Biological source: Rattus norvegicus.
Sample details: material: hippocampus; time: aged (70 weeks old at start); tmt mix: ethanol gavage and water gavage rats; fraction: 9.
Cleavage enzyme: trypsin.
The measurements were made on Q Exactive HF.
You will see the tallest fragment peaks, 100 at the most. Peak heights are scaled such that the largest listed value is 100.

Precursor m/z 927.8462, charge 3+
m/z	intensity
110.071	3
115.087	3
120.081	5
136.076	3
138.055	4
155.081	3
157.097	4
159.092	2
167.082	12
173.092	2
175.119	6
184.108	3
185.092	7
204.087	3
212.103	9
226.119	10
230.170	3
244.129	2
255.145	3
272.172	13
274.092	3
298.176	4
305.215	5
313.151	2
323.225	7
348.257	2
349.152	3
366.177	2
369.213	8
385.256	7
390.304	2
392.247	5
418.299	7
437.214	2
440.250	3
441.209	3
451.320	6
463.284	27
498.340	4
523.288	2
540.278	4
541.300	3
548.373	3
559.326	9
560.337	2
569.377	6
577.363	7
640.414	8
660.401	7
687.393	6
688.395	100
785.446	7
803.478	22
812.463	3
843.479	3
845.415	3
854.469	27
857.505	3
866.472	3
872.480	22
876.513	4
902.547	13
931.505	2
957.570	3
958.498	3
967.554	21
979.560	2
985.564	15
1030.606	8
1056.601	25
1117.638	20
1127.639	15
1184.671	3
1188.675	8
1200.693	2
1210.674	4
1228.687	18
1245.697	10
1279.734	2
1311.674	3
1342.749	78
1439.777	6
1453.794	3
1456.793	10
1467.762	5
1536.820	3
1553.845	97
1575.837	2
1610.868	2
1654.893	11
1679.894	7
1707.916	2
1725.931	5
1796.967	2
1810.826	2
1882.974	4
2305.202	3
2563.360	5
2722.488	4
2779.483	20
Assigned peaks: 175.12 (y1 +R); 272.17 (y2 +P); 385.26 (y3 +L); 498.34 (y4 +L); 569.38 (y5 +A); 640.41 (y6 +A); 803.48 (y7 +Y); 902.55 (y8 +V); 1030.61 (y9 +Q); 1117.64 (y10 +S); 559.33 (y10++); 1188.68 (y11 +A); 1245.70 (y12 +G); 1342.75 (y13 +P); 1456.79 (y14 +N); 1553.85 (y15 +P); 1654.89 (y16 +T); 1725.93 (y17 +A); 1796.97 (y18 +A); 392.25 (b1 +(+304.21)-S); 463.28 (b2 +A); 560.34 (b3 +P); 688.40 (b4 +Q); 785.45 (b5 +P); 872.48 (b6 +S); 985.56 (b7 +L); 1056.60 (b8 +A); 1127.64 (b9 +A); 1228.69 (b10 +T); 1439.78 (b12 +PN); 255.15 (y2-NH3); 1707.92 (y17-H2O); 854.47 (b6-H2O); 967.55 (b7-H2O); 1210.67 (b10-H2O); 1575.84 (b14-H2O); 660.40 (a4); 957.57 (a7); 1200.69 (a10); 155.08 (internal PG); 157.10 (internal PS-CO); 167.08 (internal PS-H2O); 173.09 (internal AT); 184.11 (internal PN-CO); 185.09 (internal PS); 212.10 (internal PN); 226.12 (internal PQ); 244.13 (internal AAT); 298.18 (internal PSL); 313.15 (internal QPS); 366.18 (internal PNPG); 369.21 (internal PSLA); 437.21 (internal PNPGA); 440.25 (internal PSLAA); 441.21 (internal PGASQ); 523.29 (internal PQPSL); 540.28 (internal PGASQV); 541.30 (internal PSLAAT); 136.08 (imm. Y); 305.22 (whole tag)
Possible peptides: {"(+304.21)-SAPQPSLAATPNPGASQVYAALLPR": 0.99}
Formula: C118[13C]7H202N32[15N]2O37 | Monoisotopic mass: 2780.5146 Da | Intensity explained: 82% | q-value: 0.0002 | Taxon: Rattus norvegicus | Neutral mass: 2780.517 Da | Order taken from the database: none